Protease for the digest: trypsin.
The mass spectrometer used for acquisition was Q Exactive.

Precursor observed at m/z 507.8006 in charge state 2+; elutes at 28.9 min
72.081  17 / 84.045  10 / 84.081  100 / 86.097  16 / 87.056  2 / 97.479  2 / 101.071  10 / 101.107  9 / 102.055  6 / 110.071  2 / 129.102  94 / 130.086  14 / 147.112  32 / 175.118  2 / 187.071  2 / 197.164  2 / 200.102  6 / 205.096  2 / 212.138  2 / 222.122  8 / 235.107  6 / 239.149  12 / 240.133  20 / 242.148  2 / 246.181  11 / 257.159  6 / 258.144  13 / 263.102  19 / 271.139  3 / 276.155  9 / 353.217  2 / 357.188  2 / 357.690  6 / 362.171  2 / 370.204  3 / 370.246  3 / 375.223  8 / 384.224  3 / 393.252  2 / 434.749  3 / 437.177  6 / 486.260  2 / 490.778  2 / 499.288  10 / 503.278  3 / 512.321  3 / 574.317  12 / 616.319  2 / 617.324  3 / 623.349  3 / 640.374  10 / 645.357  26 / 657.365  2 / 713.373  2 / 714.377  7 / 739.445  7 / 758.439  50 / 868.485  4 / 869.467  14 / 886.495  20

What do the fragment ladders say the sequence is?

The precursor is at m/z 507.8006, its charge is 2+, and its neutral mass is 1013.587 Da.

y series, read from the C-terminus, starting from water plus a proton (19.018):
y1 147.112: +128.094 = K
y2 276.155: +129.043 = E
y3 375.223: +99.068 = V
y4 503.278: +128.055 = Q
y5 574.317: +71.039 = A
y6 645.357: +71.040 = A
y7 758.439: +113.082 = L/I
y8 886.495: +128.056 = Q
Whole peptide (MH+) minus the last y ion: 128.10 = K

b fragments, read from the N-terminus, starting with one proton (1.007):
b2 257.159: +256.152 = a gap that may be K + Q (this step gives no order)
b3 370.246: +113.087 = L/I
b5 512.321: +142.075 = perhaps A + A
b6 640.374: +128.053 = Q
b7 739.445: +99.071 = V
b8 868.485: +129.040 = E
Whole peptide (MH+, less water) minus the last b ion: 128.10 = K

Match = KQLAAQVEK, mass (calc.) = 1013.587 Da. The ladders do not distinguish L from I.

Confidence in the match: high, 99%
Annotation: imm. V at 72.081 | imm. E-H2O at 84.045 | imm. K-NH3 at 84.081 | imm. L/I at 86.097 | imm. Q at 101.071 | a1+ at 101.107 | imm. E at 102.055 | y1-H2O+ at 129.102 | y1-NH3+ at 130.086 | y1+ at 147.112 | internal-AQ at 200.102 | b4-H2O++ at 212.138 | b2-H2O+ at 239.149 | b2-NH3+ at 240.133 | internal-QL at 242.148 | b2+ at 257.159 | y2-H2O+ at 258.144 | internal-AAQ at 271.139 | y2+ at 276.155 | b3-NH3+ at 353.217 | b3+ at 370.246 | y3+ at 375.223 | internal-QLAA at 384.224 | b8++ at 434.749 | y4-NH3+ at 486.260 | p-NH3++ at 499.288 | y4+ at 503.278 | b5+ at 512.321 | y5+ at 574.317 | b6-NH3+ at 623.349 | b6+ at 640.374 | y6+ at 645.357 | b7+ at 739.445 | y7+ at 758.439 | b8+ at 868.485 | y8-NH3+ at 869.467 | y8+ at 886.495